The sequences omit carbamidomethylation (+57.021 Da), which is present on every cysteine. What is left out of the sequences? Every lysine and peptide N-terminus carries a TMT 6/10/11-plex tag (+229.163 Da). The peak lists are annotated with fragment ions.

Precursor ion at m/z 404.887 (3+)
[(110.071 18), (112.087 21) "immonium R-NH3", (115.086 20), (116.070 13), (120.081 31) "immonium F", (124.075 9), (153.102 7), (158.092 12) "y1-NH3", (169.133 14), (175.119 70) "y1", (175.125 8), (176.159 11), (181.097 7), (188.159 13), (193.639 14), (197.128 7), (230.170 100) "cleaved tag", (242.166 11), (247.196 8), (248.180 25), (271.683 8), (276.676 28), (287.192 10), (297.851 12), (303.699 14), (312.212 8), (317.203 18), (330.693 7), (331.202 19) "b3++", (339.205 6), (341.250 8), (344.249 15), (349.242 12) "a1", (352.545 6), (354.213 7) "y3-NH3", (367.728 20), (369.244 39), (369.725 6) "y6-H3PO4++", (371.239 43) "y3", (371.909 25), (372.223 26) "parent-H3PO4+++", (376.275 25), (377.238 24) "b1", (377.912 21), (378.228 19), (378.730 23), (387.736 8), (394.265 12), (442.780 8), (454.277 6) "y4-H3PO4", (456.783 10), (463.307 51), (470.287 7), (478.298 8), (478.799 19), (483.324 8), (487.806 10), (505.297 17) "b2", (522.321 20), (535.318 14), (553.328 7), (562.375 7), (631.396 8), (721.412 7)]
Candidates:
* FQRT[Phospho]PVR (99%)
Chemical formula: C48[13C]4H87N15[15N]O15P | Matched intensity: 36% | Bonds covered: 5 of 6 | Protein match: Rho GTPase-activating protein 11A (ARHGAP11A, Q6P4F7) | Residues whose order the peaks leave open: P5-V6

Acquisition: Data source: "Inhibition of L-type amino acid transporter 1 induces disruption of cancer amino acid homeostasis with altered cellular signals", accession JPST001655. Sample origin: Homo sapiens. Recorded for this sample: material: biliary tract cancer cells; strain: KKU-213; time: 30 min; extract: Fe(III)-IMAC phosphopeptide enrichment. enzyme=trypsin. The experiment used Q Exactive as its mass spectrometer.